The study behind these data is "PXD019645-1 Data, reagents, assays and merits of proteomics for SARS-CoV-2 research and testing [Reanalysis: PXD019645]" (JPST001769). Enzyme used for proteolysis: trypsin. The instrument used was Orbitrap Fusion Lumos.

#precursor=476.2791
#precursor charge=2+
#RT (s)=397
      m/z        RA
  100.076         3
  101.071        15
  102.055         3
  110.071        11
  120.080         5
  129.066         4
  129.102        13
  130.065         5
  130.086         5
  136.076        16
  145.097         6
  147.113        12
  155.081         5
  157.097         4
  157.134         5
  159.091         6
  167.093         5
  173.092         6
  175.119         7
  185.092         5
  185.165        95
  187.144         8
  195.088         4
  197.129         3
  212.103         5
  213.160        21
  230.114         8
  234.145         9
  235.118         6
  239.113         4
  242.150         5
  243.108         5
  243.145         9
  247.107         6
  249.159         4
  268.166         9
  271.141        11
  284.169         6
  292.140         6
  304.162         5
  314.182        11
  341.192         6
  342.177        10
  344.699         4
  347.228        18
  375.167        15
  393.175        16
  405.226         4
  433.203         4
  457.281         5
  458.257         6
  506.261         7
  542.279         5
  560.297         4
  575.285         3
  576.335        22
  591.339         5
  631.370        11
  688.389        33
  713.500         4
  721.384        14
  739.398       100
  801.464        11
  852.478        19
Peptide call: VIYTQLSK
Reliability: confident
PTMs: none; Error: -0.0 ppm; Cleavages seen: 6 of 7; Observed mass: 950.544 Da; Order not shown by the fragments: T4-Q5
Matched peaks:
  147.11 y1+
  234.15 y2+
  347.23 y3+
  576.34 y5+
  739.40 y6+
  852.48 y7+
  213.16 b2+
  129.10 y1-H2O+
  130.09 y1-NH3+
  457.28 y4-H2O+
  458.26 y4-NH3+
  721.38 y6-H2O+
  185.17 a2+
  212.10 int TQ-H2O
  230.11 int TQ
  242.15 int QL
  375.17 int YTQ-H2O
  393.18 int YTQ
  506.26 int IYTQ
  101.07 Q immonium
  136.08 Y immonium